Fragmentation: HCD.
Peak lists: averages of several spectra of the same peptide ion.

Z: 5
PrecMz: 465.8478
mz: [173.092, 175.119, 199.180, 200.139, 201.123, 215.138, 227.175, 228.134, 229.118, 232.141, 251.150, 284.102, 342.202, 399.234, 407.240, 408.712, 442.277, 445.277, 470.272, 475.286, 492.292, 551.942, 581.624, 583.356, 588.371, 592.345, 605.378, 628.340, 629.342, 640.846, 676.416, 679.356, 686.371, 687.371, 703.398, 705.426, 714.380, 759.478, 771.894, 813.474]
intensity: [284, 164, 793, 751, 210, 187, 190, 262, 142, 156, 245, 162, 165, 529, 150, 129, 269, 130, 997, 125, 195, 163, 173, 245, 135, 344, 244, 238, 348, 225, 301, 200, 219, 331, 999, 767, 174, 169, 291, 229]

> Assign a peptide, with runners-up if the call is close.
1) RIEALAEDFSDKHHALFLGR [confident, 99%]

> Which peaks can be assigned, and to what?
y1 175.119, y2 232.141, y4 492.292, y5 605.378, y6 676.416, y7 813.474, y7++ 407.240, y11++ 640.846, y12++ 714.380, y13++ 771.894, y15+++ 581.624, b3 399.234, b4 470.272, b5 583.356, a4 442.277, ALFL internal 445.277

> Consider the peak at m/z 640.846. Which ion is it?
At m/z 640.846: y11++, corresponding to the last 11 residues (SDKHHALFLGR), charge 2+.

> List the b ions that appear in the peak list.
b3, b4 and b5.